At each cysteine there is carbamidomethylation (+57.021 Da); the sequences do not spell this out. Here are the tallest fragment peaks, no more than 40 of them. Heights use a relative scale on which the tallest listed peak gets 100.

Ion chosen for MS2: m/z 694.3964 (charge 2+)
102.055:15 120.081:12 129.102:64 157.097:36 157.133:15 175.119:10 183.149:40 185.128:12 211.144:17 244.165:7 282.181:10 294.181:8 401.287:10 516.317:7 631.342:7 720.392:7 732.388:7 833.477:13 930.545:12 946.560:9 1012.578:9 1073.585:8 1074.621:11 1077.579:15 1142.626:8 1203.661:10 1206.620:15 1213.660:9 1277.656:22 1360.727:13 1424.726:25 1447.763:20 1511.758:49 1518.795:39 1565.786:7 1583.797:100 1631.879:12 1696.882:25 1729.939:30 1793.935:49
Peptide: ALEGAIILESFPK, 0.90
PTMs: none | Mass error: +1.7 ppm | Explained intensity: 22% | Cleavages seen: 6 of 12 | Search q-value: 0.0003 | Residues the ladder does not order: A1-L2, G4-A5, L8-F11, P12-K13
Peak labels:
102.055 15 imm(E)
120.081 12 imm(F)
129.102 64 y1-H2O
157.097 36 n/a
157.133 15 a2
175.119 10 n/a
183.149 40 n/a
185.128 12 b2
211.144 17 n/a
244.165 7 y2
282.181 10 n/a
294.181 8 n/a
401.287 10 n/a
516.317 7 n/a
631.342 7 n/a
720.392 7 y6
732.388 7 n/a
833.477 13 y7
930.545 12 n/a
946.560 9 y8
1012.578 9 n/a
1073.585 8 n/a
1074.621 11 y10
1077.579 15 n/a
1142.626 8 n/a
1203.661 10 y11
1206.620 15 n/a
1213.660 9 n/a
1277.656 22 n/a
1360.727 13 n/a
1424.726 25 n/a
1447.763 20 n/a
1511.758 49 n/a
1518.795 39 n/a
1565.786 7 n/a
1583.797 100 n/a
1631.879 12 n/a
1696.882 25 n/a
1729.939 30 n/a
1793.935 49 n/a

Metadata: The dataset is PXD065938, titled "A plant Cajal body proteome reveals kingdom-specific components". Species of origin: Nicotiana benthamiana. Conditions of this sample: material: leaf nuclear fractions and isolated Cajal bodies; extract: fluorescence-activated sorted nuclei and particles, crosslink reversed; method: label-free, Orbitrap Exploris 480, top20 HCD; pooled peak list. Digestion enzyme: trypsin. Processing: isotope clusters collapsed and converted to charge 1; other peaks left as measured.